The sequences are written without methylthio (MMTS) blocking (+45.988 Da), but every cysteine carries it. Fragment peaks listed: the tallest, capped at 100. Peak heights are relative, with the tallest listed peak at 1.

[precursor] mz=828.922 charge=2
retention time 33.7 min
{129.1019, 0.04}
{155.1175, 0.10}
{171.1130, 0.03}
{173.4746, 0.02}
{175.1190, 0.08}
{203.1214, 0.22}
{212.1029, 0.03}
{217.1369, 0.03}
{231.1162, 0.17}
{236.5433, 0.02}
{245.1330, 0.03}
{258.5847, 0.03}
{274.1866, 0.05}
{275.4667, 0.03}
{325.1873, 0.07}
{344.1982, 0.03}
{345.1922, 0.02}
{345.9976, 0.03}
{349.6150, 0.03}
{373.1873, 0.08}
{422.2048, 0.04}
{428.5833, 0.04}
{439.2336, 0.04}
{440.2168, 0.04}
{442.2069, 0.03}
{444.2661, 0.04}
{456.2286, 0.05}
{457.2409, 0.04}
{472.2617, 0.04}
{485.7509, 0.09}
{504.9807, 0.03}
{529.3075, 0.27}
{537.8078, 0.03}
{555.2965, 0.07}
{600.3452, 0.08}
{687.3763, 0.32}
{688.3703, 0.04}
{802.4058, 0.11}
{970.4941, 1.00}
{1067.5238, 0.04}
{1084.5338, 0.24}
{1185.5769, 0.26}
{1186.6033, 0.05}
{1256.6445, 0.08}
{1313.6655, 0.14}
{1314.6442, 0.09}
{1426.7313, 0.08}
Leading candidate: VMLGATNPADSAPGTVR [0.99]
Modified residues: none
Chemical formula: C69H117N21O24S
Matched intensity: 75%
Backbone bonds with an ion: 11 of 16
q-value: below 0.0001
Neutral mass: 1655.829 Da
Order not fixed by the main ion series: V1-M2, G4-A5, P8-A9, P13-T15
Labelled peaks: y1 at 175.12; y2 at 274.19; y5 at 529.31; y6 at 600.35; y7 at 687.38; y8 at 802.41; y10 at 970.49; y10²⁺ at 485.75; y11 at 1084.53; y12 at 1185.58; y15 at 1426.73; b2 at 231.12; b3 at 344.20; b5 at 472.26; y11-NH3 at 1067.52; b6-H2O at 555.30; a2 at 203.12; a5 at 444.27; int LG at 171.11; int NP at 212.10; int ML-CO at 217.14; int ML at 245.13; int MLGA at 373.19

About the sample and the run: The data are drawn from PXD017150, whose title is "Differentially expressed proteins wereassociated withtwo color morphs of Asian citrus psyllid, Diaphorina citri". Material from Diaphorina citri was analysed. Whole psyllids cryoground, TCA/acetone precipitation, urea/TEAB resuspension, DTT reduction, MMTS alkylation, trypsin digestion, MCX SPE cleanup; LC-MS/MS on a Q Exactive. Peptides were produced with trypsin as the protease. Spectrometer: Q Exactive.